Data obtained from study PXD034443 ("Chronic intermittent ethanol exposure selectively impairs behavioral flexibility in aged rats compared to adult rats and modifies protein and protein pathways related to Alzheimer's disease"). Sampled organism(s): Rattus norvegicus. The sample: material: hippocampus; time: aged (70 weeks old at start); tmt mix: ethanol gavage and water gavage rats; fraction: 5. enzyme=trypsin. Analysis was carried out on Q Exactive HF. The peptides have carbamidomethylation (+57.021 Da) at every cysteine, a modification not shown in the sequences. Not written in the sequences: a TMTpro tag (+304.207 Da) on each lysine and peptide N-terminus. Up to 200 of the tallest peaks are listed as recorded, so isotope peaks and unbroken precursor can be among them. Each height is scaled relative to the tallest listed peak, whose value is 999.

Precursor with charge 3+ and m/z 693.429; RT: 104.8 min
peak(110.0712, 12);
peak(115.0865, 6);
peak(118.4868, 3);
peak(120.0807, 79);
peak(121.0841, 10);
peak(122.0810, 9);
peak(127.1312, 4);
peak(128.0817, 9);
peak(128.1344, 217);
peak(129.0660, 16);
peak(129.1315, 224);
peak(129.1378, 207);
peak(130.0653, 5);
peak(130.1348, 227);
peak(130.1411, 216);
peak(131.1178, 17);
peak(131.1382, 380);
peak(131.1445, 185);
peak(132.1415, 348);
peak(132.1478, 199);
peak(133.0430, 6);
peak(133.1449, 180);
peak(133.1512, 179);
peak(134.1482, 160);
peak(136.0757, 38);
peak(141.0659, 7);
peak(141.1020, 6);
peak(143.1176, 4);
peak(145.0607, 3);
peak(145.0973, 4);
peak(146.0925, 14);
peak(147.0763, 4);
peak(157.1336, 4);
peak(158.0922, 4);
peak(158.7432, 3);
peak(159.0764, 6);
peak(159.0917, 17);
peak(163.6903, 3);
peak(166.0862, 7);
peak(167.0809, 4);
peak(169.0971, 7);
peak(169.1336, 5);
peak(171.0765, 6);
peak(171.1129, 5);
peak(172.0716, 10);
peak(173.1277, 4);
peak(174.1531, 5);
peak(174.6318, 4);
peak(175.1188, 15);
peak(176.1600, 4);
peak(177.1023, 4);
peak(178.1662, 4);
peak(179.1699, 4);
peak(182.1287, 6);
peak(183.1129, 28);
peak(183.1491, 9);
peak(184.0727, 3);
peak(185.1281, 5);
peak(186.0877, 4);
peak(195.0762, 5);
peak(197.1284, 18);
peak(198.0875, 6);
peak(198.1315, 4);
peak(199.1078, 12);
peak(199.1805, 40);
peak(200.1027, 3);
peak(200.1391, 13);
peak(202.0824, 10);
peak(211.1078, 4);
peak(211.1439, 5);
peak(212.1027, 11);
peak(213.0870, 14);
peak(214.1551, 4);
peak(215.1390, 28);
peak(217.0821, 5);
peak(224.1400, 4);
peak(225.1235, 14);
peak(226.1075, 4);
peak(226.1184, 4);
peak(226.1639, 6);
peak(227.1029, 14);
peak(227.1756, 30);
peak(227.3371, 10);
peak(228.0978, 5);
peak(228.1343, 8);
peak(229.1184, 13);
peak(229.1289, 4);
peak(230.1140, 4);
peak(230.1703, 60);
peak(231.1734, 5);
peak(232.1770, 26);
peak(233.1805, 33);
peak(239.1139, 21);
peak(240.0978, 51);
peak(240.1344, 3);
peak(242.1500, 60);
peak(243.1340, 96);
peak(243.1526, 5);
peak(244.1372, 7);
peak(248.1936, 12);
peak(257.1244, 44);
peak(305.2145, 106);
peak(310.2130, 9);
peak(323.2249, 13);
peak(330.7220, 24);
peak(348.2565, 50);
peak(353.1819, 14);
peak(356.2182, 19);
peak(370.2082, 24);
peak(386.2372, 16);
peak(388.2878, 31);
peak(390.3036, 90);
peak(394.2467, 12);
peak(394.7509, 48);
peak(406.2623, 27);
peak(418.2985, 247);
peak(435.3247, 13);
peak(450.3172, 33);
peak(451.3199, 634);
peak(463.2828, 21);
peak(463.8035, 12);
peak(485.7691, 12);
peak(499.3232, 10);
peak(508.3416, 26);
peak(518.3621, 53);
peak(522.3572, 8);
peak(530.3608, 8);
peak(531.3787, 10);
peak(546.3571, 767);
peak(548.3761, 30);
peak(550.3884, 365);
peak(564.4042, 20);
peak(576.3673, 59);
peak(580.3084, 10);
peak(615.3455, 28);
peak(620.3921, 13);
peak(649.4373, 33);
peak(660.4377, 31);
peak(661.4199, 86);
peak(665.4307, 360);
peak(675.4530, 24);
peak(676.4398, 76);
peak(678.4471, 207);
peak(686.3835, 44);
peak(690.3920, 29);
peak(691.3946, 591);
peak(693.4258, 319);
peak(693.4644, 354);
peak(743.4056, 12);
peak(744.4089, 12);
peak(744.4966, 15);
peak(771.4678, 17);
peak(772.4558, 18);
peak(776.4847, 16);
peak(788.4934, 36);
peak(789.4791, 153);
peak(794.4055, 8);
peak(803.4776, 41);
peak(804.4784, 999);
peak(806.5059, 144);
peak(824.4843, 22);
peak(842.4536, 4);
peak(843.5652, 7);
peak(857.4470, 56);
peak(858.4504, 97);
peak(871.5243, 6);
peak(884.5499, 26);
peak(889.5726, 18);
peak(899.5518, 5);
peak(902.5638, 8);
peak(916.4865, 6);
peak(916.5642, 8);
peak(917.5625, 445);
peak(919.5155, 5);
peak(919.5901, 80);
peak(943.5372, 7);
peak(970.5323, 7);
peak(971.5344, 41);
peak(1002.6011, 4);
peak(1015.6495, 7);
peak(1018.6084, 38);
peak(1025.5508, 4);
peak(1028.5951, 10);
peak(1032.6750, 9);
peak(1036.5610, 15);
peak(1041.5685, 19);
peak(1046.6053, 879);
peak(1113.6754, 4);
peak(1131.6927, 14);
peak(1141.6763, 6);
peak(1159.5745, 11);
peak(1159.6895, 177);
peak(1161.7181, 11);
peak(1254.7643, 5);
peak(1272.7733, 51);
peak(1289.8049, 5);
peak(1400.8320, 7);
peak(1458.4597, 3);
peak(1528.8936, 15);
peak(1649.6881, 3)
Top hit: TGLDLLEILQQVK
Probability correct: 0.99
Other contenders: none found
Elemental formula: C82[13C]14H166N18[15N]4O27
Explained intensity: 70%
Source protein: 2',3'-cyclic-nucleotide 3'-phosphodiesterase (Cnp, P13233)
Position in protein: 343-355
Protein's organism: Rattus norvegicus
Identified fragments: 451.3199 = y1, 226.1639 = y1^2, 550.3884 = y2, 678.4471 = y3, 806.5059 = y4, 919.5901 = y5, 1032.6750 = y6, 1161.7181 = y7, 406.2623 = b1, 463.2828 = b2, 576.3673 = b3, 691.3946 = b4, 804.4784 = b5, 917.5625 = b6, 1046.6053 = b7, 1159.6895 = b8, 1272.7733 = b9, 1400.8320 = b10, 1528.8936 = b11, 660.4377 = y3-H2O, 661.4199 = y3-NH3, 788.4934 = y4-H2O, 789.4791 = y4-NH3, 902.5638 = y5-NH3, 1015.6495 = y6-NH3, 899.5518 = b6-H2O, 1028.5951 = b7-H2O, 1141.6763 = b8-H2O, 1254.7643 = b9-H2O, 548.3761 = a3, 776.4847 = a5, 889.5726 = a6, 1018.6084 = a7, 1131.6927 = a8, 693.4258 = p^3, 143.1176 = int GL-CO, 171.1129 = int GL, 199.1805 = int LL-CO, 200.1391 = int QV-CO, 214.1551 = int LQ-CO, 215.1390 = int LE-CO, 225.1235 = int LE-H2O, 227.1756 = int LL, 228.1343 = int QV, 229.1184 = int LD, 229.1289 = int QQ-CO, 242.1500 = int LQ, 243.1340 = int LE, 257.1244 = int QQ, 356.2182 = int LLE, 370.2082 = int LQQ, 305.2145 = tag ion, 127.1312 = tag reporter, 128.1344 = tag reporter, 129.1315 = tag reporter, 129.1378 = tag reporter, 130.1348 = tag reporter, 130.1411 = tag reporter, 131.1382 = tag reporter, 131.1445 = tag reporter, 132.1415 = tag reporter, 132.1478 = tag reporter, 133.1449 = tag reporter, 133.1512 = tag reporter, 134.1482 = tag reporter, 243.1526 = int LQ iso1, 244.1372 = int LE iso1